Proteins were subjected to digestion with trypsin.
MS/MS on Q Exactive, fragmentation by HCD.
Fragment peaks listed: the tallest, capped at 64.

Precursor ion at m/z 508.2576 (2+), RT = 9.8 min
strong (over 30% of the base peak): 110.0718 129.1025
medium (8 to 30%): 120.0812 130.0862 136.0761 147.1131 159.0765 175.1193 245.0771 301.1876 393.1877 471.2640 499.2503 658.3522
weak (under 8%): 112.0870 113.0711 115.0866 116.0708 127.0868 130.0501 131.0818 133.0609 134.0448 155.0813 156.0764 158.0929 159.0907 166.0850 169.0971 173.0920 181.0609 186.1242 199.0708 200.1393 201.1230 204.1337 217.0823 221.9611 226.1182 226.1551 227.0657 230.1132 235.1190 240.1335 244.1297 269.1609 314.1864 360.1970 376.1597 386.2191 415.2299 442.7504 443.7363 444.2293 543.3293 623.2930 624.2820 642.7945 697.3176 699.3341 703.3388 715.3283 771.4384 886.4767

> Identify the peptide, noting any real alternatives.
EDLDKNPGK (confidence 0.99)

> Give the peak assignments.
129.10 [y1-H2O], 499.25 [p-H2O^2+], 301.19 [y3], 658.35 [y6], 147.11 [y1], 130.09 [y1-NH3], 245.08 [b2], 697.32 [b6-H2O], 415.23 [y4], 386.22 [y7^2+], 204.13 [y2], 217.08 [a2], 543.33 [y5], 186.12 [y2-H2O], 227.07 [b2-H2O], 715.33 [b6], 443.74 [y8^2+], 771.44 [y7]

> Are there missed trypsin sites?
Total missed: 1 (after K5).